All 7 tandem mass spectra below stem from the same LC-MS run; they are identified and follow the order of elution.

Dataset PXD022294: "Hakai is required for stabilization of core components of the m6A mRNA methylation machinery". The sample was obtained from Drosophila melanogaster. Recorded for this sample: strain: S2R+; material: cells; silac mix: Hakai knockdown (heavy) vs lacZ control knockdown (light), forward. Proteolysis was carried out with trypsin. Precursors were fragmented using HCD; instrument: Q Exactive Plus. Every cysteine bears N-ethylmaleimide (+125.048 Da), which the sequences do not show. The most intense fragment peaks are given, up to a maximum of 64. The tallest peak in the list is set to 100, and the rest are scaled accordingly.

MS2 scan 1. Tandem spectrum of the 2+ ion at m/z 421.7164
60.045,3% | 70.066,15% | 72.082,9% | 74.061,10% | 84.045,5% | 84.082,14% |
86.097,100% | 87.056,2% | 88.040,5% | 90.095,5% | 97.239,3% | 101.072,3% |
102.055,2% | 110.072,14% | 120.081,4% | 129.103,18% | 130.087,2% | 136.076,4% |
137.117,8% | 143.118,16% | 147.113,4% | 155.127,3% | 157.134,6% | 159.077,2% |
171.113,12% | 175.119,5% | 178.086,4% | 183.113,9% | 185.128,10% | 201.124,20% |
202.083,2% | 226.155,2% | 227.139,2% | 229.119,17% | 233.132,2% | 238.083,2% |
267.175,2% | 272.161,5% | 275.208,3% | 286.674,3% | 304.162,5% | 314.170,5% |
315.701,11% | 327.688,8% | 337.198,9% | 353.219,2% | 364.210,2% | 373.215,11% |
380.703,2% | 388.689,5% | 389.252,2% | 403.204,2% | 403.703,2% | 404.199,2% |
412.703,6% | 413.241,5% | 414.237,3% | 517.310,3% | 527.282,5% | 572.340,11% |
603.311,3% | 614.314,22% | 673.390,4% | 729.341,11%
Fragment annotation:
- 60.045: imm. S
- 72.082: imm. V
- 84.045: imm. E-H2O
- 86.097: imm. L/I
- 87.056: imm. N
- 88.040: imm. D
- 102.055: imm. E
- 185.128: y1
- 201.124: a2
- 202.083: SN internal
- 229.119: b2
- 314.170: y2
- 413.241: y3
- 527.282: y4
- 614.314: y5
- 729.341: y6
Candidate sequences:
- LDSNVER[Label:13C(6)15N(4)], probability 99%
Cleavages seen: 6 of 6 | Observed mass: 841.418 Da | Order not shown by the fragments: none

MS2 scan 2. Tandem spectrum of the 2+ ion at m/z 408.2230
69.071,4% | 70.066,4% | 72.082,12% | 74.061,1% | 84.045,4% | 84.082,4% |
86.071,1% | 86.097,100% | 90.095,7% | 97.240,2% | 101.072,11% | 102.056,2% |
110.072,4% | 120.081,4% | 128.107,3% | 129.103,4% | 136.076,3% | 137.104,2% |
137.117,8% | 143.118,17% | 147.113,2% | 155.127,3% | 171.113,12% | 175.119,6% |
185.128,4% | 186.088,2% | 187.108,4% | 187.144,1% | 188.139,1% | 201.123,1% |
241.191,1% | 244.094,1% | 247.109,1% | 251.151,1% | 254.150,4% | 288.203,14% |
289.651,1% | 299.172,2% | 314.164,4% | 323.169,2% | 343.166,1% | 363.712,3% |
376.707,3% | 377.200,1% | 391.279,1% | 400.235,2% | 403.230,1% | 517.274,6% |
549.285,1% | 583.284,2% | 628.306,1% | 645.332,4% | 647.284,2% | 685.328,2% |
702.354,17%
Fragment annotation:
- 84.045: imm. Q-NH3
- 86.097: imm. L/I
- 101.072: imm. Q
- 143.118: a2
- 171.113: b2
- 175.119: y1
- 186.088: GQ internal
- 288.203: y2
- 299.172: b3
- 323.169: y5++
- 343.166: y6-NH3++
- 403.230: y3
- 517.274: y4
- 628.306: y5-NH3
- 645.332: y5
- 685.328: y6-NH3
- 702.354: y6
Candidate sequences:
- IGQNN[Deamidated]LR, probability 98%
Cleavages seen: 6 of 6 | Observed mass: 814.431 Da | Order not shown by the fragments: none

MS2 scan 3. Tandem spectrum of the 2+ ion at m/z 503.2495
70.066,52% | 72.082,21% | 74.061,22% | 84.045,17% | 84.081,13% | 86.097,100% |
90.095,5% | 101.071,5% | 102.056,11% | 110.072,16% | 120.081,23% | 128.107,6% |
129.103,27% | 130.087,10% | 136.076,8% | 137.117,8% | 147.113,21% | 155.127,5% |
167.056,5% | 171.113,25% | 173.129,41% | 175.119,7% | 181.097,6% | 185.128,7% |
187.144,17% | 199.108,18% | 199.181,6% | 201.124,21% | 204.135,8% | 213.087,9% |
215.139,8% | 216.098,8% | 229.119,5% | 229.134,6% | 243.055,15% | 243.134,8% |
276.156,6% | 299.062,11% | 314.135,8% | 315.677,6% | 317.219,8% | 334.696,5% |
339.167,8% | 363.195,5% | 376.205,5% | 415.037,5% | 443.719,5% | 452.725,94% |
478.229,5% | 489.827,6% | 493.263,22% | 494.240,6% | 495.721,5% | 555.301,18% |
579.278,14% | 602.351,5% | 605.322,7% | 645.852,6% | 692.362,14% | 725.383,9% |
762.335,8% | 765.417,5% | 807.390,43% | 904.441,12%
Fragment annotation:
- 70.066: imm. P
- 74.061: a1
- 84.045: imm. E-H2O
- 84.081: imm. K-NH3
- 86.097: imm. L/I
- 102.056: imm. E
- 129.103: y1-H2O
- 130.087: y1-NH3
- 147.113: y1
- 171.113: a2
- 181.097: b2-H2O
- 187.144: LT-CO internal
- 199.108: b2
- 201.124: DL-CO internal
- 213.087: PD internal
- 215.139: LT internal
- 229.119: DL internal
- 276.156: y2
- 314.135: b3
- 443.719: y7-H2O++
- 452.725: y7++
- 478.229: y3
- 494.240: precursor-H2O++
- 579.278: y4
- 692.362: y5
- 807.390: y6
- 904.441: y7
Candidate sequences:
- TPDLTW[Oxidation]EK, probability 90%
Cleavages seen: 7 of 7 | Observed mass: 1004.484 Da | Order not shown by the fragments: none

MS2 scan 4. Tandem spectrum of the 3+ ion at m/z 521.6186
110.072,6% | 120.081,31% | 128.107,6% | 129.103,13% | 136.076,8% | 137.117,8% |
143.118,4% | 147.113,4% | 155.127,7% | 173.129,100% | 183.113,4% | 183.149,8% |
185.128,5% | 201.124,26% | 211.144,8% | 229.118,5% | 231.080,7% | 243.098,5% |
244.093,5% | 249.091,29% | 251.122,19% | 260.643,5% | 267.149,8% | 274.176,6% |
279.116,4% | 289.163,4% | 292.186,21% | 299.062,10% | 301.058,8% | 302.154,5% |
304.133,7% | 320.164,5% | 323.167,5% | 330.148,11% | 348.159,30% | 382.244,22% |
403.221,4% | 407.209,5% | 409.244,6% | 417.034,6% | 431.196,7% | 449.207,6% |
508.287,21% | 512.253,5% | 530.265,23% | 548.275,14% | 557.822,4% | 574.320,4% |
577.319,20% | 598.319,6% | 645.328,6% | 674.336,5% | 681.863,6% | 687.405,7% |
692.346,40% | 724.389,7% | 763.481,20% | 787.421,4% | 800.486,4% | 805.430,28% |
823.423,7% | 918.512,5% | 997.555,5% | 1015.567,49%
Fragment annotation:
- 110.072: imm. H
- 137.117: y1-H2O
- 155.127: y1
- 173.129: a2
- 183.113: b2-H2O
- 183.149: PI-CO internal
- 201.124: b2
- 211.144: PI internal
- 229.118: ID internal
- 231.080: M[Oxidation]T-H2O internal
- 249.091: M[Oxidation]T internal
- 274.176: y2-H2O
- 289.163: y5++
- 292.186: y2
- 320.164: a3
- 330.148: b3-H2O
- 348.159: b3
- 403.221: y7++
- 407.209: y3
- 431.196: b4-H2O
- 449.207: b4
- 508.287: y9++
- 530.265: b5-H2O
- 548.275: b5
- 557.822: y10++
- 577.319: y5
- 645.328: b6
- 674.336: y6-H2O
- 681.863: y12++
- 692.346: y6
- 787.421: y7-H2O
- 805.430: y7
- 918.512: y8
- 997.555: y9-H2O
- 1015.567: y9
Candidate sequences:
- TVM[Oxidation]TVPIIDGIDHK[Label:13C(6)15N(2)], probability 99%
Cleavages seen: 11 of 13 | Observed mass: 1561.834 Da | Order not shown by the fragments: T1-V2, G10-I11

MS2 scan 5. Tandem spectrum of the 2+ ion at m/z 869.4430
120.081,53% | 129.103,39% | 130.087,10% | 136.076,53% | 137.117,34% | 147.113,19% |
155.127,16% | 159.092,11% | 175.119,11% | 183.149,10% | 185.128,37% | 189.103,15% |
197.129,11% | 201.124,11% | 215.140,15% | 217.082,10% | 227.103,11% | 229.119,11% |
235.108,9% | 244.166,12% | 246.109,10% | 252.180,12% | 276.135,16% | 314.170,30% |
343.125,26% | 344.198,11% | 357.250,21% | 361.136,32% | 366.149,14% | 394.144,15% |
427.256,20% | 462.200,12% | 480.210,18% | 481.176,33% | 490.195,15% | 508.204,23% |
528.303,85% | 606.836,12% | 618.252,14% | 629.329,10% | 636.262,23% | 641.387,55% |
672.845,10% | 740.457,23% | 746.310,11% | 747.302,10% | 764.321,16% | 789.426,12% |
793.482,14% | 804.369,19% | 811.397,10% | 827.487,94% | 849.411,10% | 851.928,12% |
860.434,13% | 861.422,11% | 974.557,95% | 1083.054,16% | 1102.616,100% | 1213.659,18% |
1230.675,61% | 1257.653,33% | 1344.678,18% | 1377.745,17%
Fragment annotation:
- 120.081: imm. F
- 185.128: y1
- 197.129: IT-H2O internal
- 215.140: IT internal
- 217.082: TD internal
- 235.108: FS internal
- 246.109: b3
- 276.135: FQ internal
- 314.170: y2
- 343.125: b4-H2O
- 361.136: b4
- 427.256: y3
- 480.210: a5
- 490.195: b5-H2O
- 508.204: b5
- 528.303: y4
- 606.836: y10-H2O++
- 618.252: b6-H2O
- 636.262: b6
- 641.387: y5
- 740.457: y6
- 746.310: b7-H2O
- 747.302: b7-NH3
- 764.321: b7
- 827.487: y7
- 860.434: precursor-H2O++
- 974.557: y8
- 1102.616: y9
- 1230.675: y10
- 1377.745: y11
Candidate sequences:
- SGTDFQQFSVITIER[Label:13C(6)15N(4)], probability 99%
Cleavages seen: 12 of 14 | Observed mass: 1736.871 Da | Order not shown by the fragments: S1-T3

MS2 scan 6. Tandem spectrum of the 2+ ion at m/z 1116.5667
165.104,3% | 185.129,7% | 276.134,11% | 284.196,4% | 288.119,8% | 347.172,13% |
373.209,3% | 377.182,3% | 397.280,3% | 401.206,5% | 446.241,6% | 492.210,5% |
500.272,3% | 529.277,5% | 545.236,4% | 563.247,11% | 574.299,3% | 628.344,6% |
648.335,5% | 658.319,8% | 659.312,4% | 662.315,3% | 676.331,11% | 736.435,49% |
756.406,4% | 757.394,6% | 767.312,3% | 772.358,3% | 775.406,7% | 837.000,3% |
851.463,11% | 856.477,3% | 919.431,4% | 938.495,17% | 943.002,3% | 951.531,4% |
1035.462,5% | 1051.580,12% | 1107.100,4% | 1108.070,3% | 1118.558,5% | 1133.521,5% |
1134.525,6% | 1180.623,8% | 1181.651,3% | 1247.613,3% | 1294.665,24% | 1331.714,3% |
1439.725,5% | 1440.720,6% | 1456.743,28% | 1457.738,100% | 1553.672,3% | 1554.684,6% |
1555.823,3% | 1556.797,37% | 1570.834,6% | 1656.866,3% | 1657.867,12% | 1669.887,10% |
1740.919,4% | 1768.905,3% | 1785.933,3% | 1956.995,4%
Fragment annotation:
- 185.129: y1
- 276.134: b2
- 284.196: y2
- 288.119: TDA internal
- 377.182: b3
- 397.280: y3
- 401.206: TDAI internal
- 492.210: b4
- 545.236: b5-H2O
- 563.247: b5
- 648.335: a6
- 658.319: b6-H2O
- 676.331: b6
- 736.435: y6
- 757.394: b7-H2O
- 775.406: b7
- 851.463: y7
- 938.495: y8
- 1051.580: y9
- 1180.623: y10
- 1294.665: y11
- 1439.725: y12-H2O
- 1440.720: y12-H2O 13C
- 1457.738: y12
- 1556.797: y13
- 1669.887: y14
- 1740.919: y15
- 1956.995: y17
Candidate sequences:
- FQTDAIVYNELSDPNQLVR[Label:13C(6)15N(4)], probability 99%
Cleavages seen: 15 of 18 | Observed mass: 2231.119 Da | Order not shown by the fragments: F1-Q2, P14-Q16

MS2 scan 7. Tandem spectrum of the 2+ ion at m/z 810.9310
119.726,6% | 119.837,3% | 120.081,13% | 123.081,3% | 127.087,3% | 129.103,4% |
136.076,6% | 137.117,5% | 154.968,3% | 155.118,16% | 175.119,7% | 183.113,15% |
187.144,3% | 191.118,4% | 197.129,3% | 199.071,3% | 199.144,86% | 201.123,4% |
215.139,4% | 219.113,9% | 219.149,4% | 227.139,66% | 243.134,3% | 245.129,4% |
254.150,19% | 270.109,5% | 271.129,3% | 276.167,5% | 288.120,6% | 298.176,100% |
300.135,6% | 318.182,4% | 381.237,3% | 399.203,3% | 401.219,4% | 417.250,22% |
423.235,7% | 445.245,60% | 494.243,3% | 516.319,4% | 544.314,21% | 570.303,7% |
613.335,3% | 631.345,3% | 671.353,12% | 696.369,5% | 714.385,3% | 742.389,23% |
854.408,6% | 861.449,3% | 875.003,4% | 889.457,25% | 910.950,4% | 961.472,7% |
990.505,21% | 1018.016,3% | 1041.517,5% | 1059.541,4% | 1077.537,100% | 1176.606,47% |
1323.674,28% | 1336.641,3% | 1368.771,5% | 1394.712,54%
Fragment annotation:
- 120.081: imm. F
- 175.119: y1
- 191.118: AF-CO internal
- 199.144: a2
- 219.113: AF internal
- 227.139: b2
- 276.167: y2
- 298.176: b3
- 318.182: VAF internal
- 417.250: a4
- 423.235: y3
- 445.245: b4
- 516.319: a5
- 544.314: b5
- 570.303: y4
- 613.335: b6-H2O
- 631.345: b6
- 671.353: y5
- 714.385: b7-H2O
- 742.389: y6
- 861.449: b8-H2O
- 889.457: y7
- 990.505: y8
- 1077.537: y9
- 1176.606: y10
- 1323.674: y11
- 1394.712: y12
Candidate sequences:
- [Delta:H(2)C(2)]-TVAFVSTFATFFTR, probability 85%
Cleavages seen: 12 of 13 | Observed mass: 1619.847 Da | Order not shown by the fragments: T1-V2